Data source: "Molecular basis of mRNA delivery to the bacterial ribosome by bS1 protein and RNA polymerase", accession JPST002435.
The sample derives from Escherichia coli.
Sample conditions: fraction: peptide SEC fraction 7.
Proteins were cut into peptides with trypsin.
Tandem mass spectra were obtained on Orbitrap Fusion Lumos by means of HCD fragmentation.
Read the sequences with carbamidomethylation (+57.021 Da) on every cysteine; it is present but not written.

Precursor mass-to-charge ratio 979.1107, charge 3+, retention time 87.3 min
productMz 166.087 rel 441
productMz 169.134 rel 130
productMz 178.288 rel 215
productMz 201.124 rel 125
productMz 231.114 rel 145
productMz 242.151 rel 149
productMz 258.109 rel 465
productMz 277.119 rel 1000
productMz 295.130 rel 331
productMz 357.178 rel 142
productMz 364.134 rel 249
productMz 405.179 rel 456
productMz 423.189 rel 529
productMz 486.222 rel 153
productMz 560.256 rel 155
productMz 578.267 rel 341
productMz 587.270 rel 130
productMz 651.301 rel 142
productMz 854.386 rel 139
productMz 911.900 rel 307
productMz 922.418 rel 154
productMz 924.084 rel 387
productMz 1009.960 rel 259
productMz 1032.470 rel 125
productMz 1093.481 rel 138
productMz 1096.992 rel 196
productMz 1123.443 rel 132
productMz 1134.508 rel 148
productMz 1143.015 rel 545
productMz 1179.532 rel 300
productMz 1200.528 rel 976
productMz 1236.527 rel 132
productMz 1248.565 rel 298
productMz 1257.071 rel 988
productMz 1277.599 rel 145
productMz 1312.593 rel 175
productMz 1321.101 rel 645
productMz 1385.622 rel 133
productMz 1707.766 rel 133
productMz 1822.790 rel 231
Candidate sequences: {"YSMPVPMMNIINGGEHADNNVDIQEF": 0.90}
Molecular formula: C126H191N33O42S3; Theoretical neutral mass: 2934.2987 Da; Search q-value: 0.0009; Source protein: Enolase (eno, P0A6Q1); Protein's organism: Escherichia coli; Observed mass: 2934.310 Da; Cleavage: one end was not made by the enzyme; Residues the ladder does not order: Y1-V5, P6-A17, D18-V21
Annotation: 166.087 is y1 | 242.151 is internal IQ | 258.109 is internal QE | 277.119 is y2-H2O | 295.130 is y2 | 357.178 is internal DIQ | 364.134 is b3-H2O | 405.179 is y3-H2O | 423.189 is y3 | 486.222 is internal DIQE | 560.256 is b5-H2O | 578.267 is b5 | 587.270 is internal PMMNI | 651.301 is y5 | 1093.481 is y9 | 1134.508 is b21-NH3++ | 1143.015 is b21++ | 1179.532 is y21++ | 1200.528 is b22++ | 1248.565 is b23-NH3++ | 1257.071 is b23++ | 1312.593 is b24-NH3++ | 1321.101 is b24++ | 1385.622 is b25++